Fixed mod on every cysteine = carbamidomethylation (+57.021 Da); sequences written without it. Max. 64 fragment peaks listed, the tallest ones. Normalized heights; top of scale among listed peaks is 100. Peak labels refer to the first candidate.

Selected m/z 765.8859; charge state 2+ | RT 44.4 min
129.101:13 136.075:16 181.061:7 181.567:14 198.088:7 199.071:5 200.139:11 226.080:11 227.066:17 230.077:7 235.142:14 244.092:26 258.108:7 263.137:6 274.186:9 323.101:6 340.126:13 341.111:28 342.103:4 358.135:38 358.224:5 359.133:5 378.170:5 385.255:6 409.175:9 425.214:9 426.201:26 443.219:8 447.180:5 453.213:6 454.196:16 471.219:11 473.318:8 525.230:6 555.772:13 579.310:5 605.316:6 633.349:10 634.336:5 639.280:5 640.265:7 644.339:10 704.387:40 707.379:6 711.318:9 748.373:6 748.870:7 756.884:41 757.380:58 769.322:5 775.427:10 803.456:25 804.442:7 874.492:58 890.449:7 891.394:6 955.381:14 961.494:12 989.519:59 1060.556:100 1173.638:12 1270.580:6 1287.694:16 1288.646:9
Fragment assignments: [(200.139, "internal-AK"), (226.080, "b2-H2O"), (227.066, "b2-NH3"), (230.077, "internal-DN"), (244.092, "b2"), (258.108, "internal-ADA"), (274.186, "y2"), (340.126, "b3-H2O"), (341.111, "b3-NH3"), (358.135, "b3"), (385.255, "y3-NH3"), (453.213, "b4-H2O"), (454.196, "b4-NH3"), (471.219, "b4"), (473.318, "y4"), (525.230, "b5-NH3"), (633.349, "y5"), (644.339, "y12++"), (704.387, "y6"), (756.884, "precursor-H2O++"), (757.380, "precursor-NH3++"), (803.456, "y7"), (874.492, "y8"), (989.519, "y9"), (1060.556, "y10"), (1173.638, "y11")]
Leading candidate: QDNIADAVACAKRV [confident]
PTMs: only the fixed ones; Calculated monoisotopic mass: 1529.7620 Da; Error: -3.1 ppm; Intensity explained: 66%; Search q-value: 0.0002; From protein: Lysozyme C (LYZ, P61626); Species: Homo sapiens; Precursor neutral mass: 1529.757 Da; Order not fixed by the main ion series: Q1-D2, A11-K12, R13-V14

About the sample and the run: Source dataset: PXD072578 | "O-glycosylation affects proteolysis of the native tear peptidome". Source organism: Homo sapiens. Experimental condition: material: tear fluid; extract: endogenous peptides (10 kDa filtrate). No digest: the peptides were measured without adding a protease. Instrument used: Orbitrap Eclipse. Fragmentation used: HCD.